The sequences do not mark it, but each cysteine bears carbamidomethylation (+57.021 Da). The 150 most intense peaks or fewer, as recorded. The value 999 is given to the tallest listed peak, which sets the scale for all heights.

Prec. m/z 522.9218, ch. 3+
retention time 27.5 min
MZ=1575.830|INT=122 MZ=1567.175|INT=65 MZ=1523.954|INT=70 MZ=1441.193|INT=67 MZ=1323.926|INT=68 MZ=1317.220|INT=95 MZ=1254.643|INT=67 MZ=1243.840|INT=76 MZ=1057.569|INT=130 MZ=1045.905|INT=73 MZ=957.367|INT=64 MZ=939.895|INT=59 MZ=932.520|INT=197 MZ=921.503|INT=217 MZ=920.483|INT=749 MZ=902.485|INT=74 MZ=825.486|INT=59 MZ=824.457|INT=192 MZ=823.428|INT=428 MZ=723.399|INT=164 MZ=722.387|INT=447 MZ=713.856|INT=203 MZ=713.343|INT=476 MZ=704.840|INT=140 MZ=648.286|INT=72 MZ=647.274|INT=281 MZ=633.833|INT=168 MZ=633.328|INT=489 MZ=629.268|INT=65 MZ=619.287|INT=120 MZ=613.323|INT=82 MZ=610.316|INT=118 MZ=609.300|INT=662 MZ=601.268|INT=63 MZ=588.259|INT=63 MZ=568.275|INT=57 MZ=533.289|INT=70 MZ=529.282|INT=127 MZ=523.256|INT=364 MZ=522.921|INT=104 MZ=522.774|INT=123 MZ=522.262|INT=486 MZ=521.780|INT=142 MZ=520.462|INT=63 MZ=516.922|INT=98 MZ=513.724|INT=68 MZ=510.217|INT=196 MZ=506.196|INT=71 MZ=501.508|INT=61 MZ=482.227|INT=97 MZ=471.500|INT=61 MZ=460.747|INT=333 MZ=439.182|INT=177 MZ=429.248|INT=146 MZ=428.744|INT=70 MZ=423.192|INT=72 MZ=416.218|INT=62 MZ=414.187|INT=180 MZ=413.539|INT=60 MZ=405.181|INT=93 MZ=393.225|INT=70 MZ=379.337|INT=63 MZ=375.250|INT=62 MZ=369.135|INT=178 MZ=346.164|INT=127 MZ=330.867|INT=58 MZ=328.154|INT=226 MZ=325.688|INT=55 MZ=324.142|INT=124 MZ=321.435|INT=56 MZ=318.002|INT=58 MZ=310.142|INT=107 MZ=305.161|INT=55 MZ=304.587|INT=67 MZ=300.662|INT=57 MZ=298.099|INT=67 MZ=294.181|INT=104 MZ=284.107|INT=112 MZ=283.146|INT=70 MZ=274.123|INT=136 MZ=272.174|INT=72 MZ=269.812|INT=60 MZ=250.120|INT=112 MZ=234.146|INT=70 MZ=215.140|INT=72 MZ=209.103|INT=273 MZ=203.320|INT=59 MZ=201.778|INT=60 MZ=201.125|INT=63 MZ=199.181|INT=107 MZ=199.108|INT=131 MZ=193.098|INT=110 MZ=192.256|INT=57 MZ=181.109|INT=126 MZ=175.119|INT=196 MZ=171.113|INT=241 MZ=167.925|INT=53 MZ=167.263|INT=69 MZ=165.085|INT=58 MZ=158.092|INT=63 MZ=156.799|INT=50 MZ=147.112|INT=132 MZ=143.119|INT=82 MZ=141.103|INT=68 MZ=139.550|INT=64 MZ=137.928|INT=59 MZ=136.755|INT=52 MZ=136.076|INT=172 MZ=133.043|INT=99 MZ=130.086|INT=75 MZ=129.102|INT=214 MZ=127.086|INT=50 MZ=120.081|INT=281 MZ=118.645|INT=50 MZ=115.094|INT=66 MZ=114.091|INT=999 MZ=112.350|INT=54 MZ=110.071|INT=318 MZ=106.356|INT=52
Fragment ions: 114.091 a_1 | 920.483 y_8 | 609.300 y_5 | 633.328 y_11(2+) | 713.343 y_12(2+) | 722.387 y_6 | 823.428 y_7 | 460.747 y_8(2+) | 110.071 H immonium | 647.274 b_5 | 120.081 F immonium | 209.103 int. HA | 171.113 int. PT-CO | 175.119 y_1 | 510.217 b_4 | 414.187 b_7-H2O(2+) | 369.135 int. CHA | 439.182 b_3 | 633.833 y_11(2+) 13C | 274.123 a_2 | 199.108 int. PT | 346.164 int. HAH | 529.282 y_9(2+) | 181.109 int. HA-CO | 324.142 b_5(2+) | 284.107 b_2-H2O | 522.921 precursor(3+) | 133.043 C(cam) immonium | 516.922 precursor-H2O(3+) | 902.485 y_8-H2O | 215.140 int. TL | 423.192 b_7(2+) | 506.196 int. CHAH | 393.225 y_3 | 298.099 int. CH | 115.094 a_1 13C | 629.268 b_5-H2O | 158.092 y_1-NH3 | 201.125 int. LS | 305.161 y_2-NH3
Likeliest peptide: [+42.0106]-VCHAHPTLSEAFR - firm, 99%
Mods: acetylation on the N-terminus; Elemental formula: C68H103N21O20S; Backbone bonds with an ion: 10 of 12; Taxon: Homo sapiens; Precursor neutral mass: 1565.744 Da

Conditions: The material is from Homo sapiens. Peptides were generated by digestion with trypsin. For these spectra the fragmentation method was HCD.